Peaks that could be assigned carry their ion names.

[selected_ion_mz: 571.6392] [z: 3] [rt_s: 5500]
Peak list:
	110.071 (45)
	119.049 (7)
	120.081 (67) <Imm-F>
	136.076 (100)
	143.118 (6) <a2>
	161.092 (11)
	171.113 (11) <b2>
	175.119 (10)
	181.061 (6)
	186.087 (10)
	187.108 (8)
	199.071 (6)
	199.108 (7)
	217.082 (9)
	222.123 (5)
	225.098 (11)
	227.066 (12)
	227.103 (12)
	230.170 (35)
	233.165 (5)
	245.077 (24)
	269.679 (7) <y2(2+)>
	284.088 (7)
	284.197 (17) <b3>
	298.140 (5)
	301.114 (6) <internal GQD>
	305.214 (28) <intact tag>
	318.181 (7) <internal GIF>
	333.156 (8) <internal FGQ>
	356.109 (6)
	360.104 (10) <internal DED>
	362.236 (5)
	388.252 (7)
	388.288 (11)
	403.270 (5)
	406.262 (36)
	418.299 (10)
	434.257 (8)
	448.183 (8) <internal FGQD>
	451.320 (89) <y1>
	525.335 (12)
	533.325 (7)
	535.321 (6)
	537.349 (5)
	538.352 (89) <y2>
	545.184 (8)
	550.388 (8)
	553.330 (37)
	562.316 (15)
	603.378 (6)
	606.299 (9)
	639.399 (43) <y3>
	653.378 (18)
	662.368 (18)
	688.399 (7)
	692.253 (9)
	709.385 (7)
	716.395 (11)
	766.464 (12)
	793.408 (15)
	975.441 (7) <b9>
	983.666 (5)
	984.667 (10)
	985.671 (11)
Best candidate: IGIFGQDEDVTSK[TMTpro] 0.99
PTMs: a TMTpro tag on K13
Error: +0.3 ppm
Bond coverage: 6 of 12
Protein match: Sarcoplasmic/endoplasmic reticulum calcium ATPase 2 (ATP2A2, P16615)
Position in protein: 638-650
Neutral mass: 1711.896 Da
Residues whose order the peaks leave open: I1-G2, F4-D9

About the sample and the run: The sample is from Homo sapiens. Cardiomyocytes were lysed in SDS, reduced, alkylated, digested with trypsin, labelled with TMTpro, pooled and split into 20 high-pH fractions. FFPE heart tissue was digested label-free. Both were run on nanoLC C18 with Orbitrap Exploris 480 DDA. Proteolysis was carried out with trypsin. Mass spectrometer Orbitrap Exploris 480, fragmentation HCD.